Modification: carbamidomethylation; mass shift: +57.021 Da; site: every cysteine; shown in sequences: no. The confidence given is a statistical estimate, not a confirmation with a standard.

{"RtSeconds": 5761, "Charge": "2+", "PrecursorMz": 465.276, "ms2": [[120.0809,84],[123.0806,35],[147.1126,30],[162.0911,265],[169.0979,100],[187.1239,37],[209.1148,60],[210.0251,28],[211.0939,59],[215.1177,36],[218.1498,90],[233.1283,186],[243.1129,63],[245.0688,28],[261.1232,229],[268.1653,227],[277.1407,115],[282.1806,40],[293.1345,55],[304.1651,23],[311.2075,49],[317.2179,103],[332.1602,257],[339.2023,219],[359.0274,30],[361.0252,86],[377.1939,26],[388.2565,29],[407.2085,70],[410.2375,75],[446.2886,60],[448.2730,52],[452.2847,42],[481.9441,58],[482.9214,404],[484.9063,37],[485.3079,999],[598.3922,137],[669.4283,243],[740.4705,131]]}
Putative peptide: (ac)-FAAIPAVAK, 85%
PTMs: acetylation on the N-terminus; Molecular formula: C45H72N10O11; Monoisotopic mass: 928.5382 Da; Bonds covered: 8 of 8; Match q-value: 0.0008; Source protein: Uncharacterized protein (CHLRE_09g405500v5, A0A2K3DF70)
Peak assignments: imm. F 120.08, y1 147.11, a1 162.09, int. PA 169.10, y2 218.15, a2 233.13, b2-H2O 243.11, b2 261.12, int. PAV 268.17, int. AIP 282.18, a3 304.17, y3 317.22, b3 332.16, int. PAVA 339.20, y4 388.26, y5 485.31, y6 598.39, y7 669.43, y8 740.47

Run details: Biological source: Chlamydomonas reinhardtii. Experimental condition: material: isolated lipid droplets; treatment: nitrogen starvation; genotype: abhd1-1 knockout. The peptides come from proteins digested with trypsin. Measurements were performed with Q Exactive HF as the instrument.